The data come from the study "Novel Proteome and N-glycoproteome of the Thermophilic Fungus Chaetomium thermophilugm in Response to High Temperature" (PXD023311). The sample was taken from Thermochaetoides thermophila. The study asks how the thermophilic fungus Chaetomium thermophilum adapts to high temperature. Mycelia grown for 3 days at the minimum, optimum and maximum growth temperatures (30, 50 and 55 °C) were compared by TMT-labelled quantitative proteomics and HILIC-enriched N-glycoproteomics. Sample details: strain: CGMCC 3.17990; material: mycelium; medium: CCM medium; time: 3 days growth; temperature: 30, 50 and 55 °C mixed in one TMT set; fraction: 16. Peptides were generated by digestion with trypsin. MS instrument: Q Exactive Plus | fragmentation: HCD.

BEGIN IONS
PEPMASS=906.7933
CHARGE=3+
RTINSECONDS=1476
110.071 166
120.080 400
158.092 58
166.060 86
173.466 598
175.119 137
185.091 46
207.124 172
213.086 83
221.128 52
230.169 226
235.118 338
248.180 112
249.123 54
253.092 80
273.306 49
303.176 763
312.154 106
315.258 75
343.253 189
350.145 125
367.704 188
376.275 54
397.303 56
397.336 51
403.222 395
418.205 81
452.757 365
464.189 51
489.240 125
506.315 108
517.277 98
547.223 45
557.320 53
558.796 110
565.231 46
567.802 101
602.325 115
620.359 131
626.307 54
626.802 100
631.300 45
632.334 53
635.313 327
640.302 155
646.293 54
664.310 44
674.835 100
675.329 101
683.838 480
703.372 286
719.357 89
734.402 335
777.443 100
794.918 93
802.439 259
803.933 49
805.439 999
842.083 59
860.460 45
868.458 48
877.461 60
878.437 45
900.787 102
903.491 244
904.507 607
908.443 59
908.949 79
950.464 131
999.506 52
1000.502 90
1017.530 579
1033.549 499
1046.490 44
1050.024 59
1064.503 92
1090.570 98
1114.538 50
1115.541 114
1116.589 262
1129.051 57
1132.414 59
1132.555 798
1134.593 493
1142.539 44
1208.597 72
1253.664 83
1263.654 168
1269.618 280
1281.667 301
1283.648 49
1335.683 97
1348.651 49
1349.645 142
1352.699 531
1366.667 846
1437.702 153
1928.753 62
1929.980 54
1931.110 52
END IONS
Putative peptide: [+229.1629]-LYNNAVETFAPHDNTVTLADGAR
Match probability: 0.99
PTMs: a TMT 6/10/11-plex tag on the N-terminus
Formula: C116[13C]4H185N32[15N]O39
Calculated monoisotopic mass: 2717.3612 Da
Precursor error: -1.1 ppm
Explained intensity: 76%
Bond coverage: 21 of 22
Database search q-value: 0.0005
Protein's organism: Chaetomium thermophilum
Order not fixed by the main ion series: G21-A22
Identified fragments:
m/z 175.119: y1 +R
m/z 303.176: y3 +GA
m/z 418.205: y4 +D
m/z 489.240: y5 +A
m/z 602.325: y6 +L
m/z 703.372: y7 +T
m/z 802.439: y8 +V
m/z 903.491: y9 +T
m/z 1017.530: y10 +N
m/z 1132.555: y11 +D
m/z 1269.618: y12 +H
m/z 635.313: y12(2+)
m/z 1366.667: y13 +P
m/z 683.838: y13(2+)
m/z 1437.702: y14 +A
m/z 719.357: y14(2+)
m/z 343.253: b1 +[+229.1629]-L
m/z 506.315: b2 +Y
m/z 620.359: b3 +N
m/z 734.402: b4 +N
m/z 805.439: b5 +A
m/z 904.507: b6 +V
m/z 1033.549: b7 +E
m/z 1134.593: b8 +T
m/z 1281.667: b9 +F
m/z 1352.699: b10 +A
m/z 908.443: b14(2+)
m/z 1208.597: b20(2+)
m/z 158.092: y1-NH3
m/z 1000.502: y10-NH3
m/z 1114.538: y11-H2O
m/z 626.307: y12-H2O(2+)
m/z 626.802: y12-NH3(2+)
m/z 1348.651: y13-H2O
m/z 1349.645: y13-NH3
m/z 674.835: y13-H2O(2+)
m/z 675.329: y13-NH3(2+)
m/z 1116.589: b8-H2O
m/z 1263.654: b9-H2O
m/z 1335.683: b10-NH3
m/z 950.464: b15-NH3(2+)
m/z 315.258: a1
m/z 777.443: a5
m/z 1253.664: a9
m/z 900.787: parent-H2O(3+)
m/z 207.124: internal PH-CO
m/z 221.128: internal TF-CO
m/z 235.118: internal PH
m/z 249.123: internal TF
m/z 253.092: internal HD
m/z 350.145: internal PHD
m/z 464.189: internal PHDN
m/z 565.231: internal PHDNT
m/z 110.071: imm. H
m/z 120.080: imm. F
m/z 230.169: whole tag
m/z 908.949: b14(2+) 13C